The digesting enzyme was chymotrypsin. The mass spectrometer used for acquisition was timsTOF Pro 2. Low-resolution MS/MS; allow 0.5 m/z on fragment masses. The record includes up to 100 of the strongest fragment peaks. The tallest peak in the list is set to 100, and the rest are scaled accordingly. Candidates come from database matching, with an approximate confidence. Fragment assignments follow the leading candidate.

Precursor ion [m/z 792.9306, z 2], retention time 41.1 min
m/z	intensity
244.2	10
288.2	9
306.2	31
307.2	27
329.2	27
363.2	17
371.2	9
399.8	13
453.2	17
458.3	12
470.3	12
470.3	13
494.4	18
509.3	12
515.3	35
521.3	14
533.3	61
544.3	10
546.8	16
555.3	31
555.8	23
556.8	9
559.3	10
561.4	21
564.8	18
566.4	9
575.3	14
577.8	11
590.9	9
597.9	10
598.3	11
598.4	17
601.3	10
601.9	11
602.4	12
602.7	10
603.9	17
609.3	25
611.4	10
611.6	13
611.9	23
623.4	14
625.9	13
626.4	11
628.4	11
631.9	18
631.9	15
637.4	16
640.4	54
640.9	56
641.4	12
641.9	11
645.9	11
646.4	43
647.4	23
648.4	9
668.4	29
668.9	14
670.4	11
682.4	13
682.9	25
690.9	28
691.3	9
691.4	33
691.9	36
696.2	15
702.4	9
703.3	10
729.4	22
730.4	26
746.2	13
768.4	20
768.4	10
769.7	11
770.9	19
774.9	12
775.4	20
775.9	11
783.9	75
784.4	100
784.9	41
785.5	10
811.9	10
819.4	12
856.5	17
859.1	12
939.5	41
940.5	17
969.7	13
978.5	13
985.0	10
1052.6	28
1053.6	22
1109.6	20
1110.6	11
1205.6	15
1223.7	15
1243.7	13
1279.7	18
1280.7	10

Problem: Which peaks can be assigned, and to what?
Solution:
y2-H2O: 288.2
y2: 306.2
y3: 363.2
a4: 371.2
b5-NH3: 453.2
y4-H2O: 458.3
b5: 470.3
y5-H2O: 515.3
y5: 533.3
b11²⁺: 555.3
b6: 598.4
y6-H2O: 628.4
b13²⁺: 640.4
y6: 646.4
y6+i: 647.4
b7: 729.4
parent-H2O²⁺: 783.9
y8: 856.5
b9: 939.5
b9+i: 940.5
b10: 1052.6
b10+i: 1053.6
b11: 1109.6
b11+i: 1110.6
b12-NH3: 1205.6
y12: 1243.7
b13: 1279.7
b13+i: 1280.7

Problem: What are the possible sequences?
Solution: LNNGAKMPILGLGTW - 99%